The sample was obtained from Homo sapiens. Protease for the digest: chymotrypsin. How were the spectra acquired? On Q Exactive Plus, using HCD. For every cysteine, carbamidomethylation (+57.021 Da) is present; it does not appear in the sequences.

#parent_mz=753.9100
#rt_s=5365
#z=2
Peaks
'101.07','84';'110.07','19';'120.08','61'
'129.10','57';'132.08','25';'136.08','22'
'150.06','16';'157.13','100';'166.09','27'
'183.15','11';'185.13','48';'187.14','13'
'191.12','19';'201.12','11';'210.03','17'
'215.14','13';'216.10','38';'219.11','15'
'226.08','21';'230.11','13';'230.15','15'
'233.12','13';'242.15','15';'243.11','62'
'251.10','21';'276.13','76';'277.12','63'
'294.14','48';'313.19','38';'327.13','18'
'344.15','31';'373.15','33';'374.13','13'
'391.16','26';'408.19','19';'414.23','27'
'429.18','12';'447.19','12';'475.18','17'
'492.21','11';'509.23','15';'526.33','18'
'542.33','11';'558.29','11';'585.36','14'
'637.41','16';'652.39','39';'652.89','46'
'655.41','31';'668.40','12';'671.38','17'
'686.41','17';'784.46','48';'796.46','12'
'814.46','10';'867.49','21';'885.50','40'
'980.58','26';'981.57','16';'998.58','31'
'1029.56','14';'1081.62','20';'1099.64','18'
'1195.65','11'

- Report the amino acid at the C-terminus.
  Phenylalanine, symbol F.

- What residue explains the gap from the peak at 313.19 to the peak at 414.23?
  The gap equals 101.04 and corresponds to threonine (T), which has a residue mass of 101.05.

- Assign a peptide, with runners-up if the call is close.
  ALQTKLETLTNQF (0.99)

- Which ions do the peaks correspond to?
  m/z 166.09: y1
m/z 294.14: y2
m/z 408.19: y3
m/z 509.23: y4
m/z 185.13: b2
m/z 313.19: b3
m/z 414.23: b4
m/z 542.33: b5
m/z 655.41: b6
m/z 784.46: b7
m/z 885.50: b8
m/z 998.58: b9
m/z 1099.64: b10
m/z 276.13: y2-H2O
m/z 277.12: y2-NH3
m/z 391.16: y3-NH3
m/z 492.21: y4-NH3
m/z 637.41: b6-H2O
m/z 867.49: b8-H2O
m/z 980.58: b9-H2O
m/z 981.57: b9-NH3
m/z 1081.62: b10-H2O
m/z 157.13: a2
m/z 187.14: int. TL-CO
m/z 215.14: int. TL
m/z 216.10: int. TN
m/z 230.11: int. QT
m/z 230.15: int. TK
m/z 242.15: int. LQ
m/z 243.11: int. NQ
m/z 344.15: int. TNQ
m/z 101.07: imm. Q
m/z 120.08: imm. F

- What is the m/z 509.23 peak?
  The peak at m/z 509.23 is y4: the last 4 residues (TNQF), charge 1+.

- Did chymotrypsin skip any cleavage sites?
  3, on the C-terminal side of L2, L6 and L9.

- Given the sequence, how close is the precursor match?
  -2.3 ppm, based on a calculated m/z of 753.9118.

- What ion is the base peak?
  That peak, m/z 157.13, is a2: the first 2 residues (AL), charge 1+, minus CO.